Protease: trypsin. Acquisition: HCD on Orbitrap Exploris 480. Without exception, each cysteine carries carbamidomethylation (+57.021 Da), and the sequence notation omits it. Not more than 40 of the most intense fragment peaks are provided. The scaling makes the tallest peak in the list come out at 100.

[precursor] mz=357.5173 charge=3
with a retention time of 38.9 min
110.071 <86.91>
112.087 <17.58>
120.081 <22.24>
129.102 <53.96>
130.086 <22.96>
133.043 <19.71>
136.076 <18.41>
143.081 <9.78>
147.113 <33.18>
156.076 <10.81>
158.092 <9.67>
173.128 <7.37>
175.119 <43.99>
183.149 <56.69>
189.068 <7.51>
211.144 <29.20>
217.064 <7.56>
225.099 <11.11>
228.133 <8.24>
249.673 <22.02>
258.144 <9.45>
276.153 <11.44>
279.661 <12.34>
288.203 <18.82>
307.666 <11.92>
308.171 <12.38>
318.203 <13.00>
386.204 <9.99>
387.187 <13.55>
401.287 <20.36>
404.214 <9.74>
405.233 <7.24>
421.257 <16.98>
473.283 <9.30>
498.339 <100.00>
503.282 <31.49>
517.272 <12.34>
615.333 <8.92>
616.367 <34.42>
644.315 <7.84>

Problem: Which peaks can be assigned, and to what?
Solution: immonium H 110.071, immonium R-NH3 112.087, a1 133.043, y1-NH3 158.092, y1 175.119, y4++ 249.673, y2 288.203, y5++ 318.203, y3 401.287, y7++ 405.233, y4 498.339

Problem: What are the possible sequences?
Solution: CTSSHPIIR
Confidence: 0.99
Next best: none in contention

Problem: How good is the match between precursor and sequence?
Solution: Calculated m/z: 357.5186; error: -3.5 ppm.